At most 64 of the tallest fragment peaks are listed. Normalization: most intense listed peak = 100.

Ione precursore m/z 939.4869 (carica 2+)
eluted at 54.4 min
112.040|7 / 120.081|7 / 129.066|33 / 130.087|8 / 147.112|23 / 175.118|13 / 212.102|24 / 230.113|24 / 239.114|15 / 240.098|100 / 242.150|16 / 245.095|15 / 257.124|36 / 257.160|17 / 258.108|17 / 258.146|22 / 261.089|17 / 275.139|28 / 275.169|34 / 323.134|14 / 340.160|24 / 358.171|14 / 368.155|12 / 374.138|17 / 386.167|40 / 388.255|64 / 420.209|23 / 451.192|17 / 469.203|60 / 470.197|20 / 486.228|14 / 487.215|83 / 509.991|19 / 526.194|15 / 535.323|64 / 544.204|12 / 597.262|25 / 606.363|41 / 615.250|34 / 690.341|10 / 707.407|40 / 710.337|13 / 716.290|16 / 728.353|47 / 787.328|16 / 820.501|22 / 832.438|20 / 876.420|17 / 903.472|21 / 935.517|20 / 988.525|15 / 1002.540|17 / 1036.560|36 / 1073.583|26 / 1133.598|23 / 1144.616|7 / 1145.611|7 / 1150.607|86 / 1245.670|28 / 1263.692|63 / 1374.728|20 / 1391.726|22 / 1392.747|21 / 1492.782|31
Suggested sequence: (ac)-SQQTQLNTDLTAFLQK 99%
Modified residues: acetylation on the N-terminus | Elemental formula: C81H132N22O29 | Error: +3.3 ppm | Cleavages seen: 13 of 15 | Species: Homo sapiens | Measured neutral mass: 1876.959 Da
Peak labels:
imm. F	120.08
y1-NH3	130.09
y1	147.11
a2	230.11
b2-H2O	240.10
internal-QL	242.15
internal-QQ	257.12
y2-H2O	257.16
b2	258.11
y2-NH3	258.15
y2	275.17
a3	358.17
b3-H2O	368.16
b3	386.17
y3	388.26
b4-H2O	469.20
internal-QQTQ	486.23
b4	487.22
y4	535.32
b5-H2O	597.26
y5	606.36
y6	707.41
b6-H2O	710.34
b6	728.35
y8	935.52
y9	1036.56
y10	1150.61
y11-H2O	1245.67
y11	1263.69
y12-NH3	1374.73
y13	1492.78

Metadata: Taxonomy: Homo sapiens. Proteins were cut into peptides with trypsin. The data were collected using HCD fragmentation.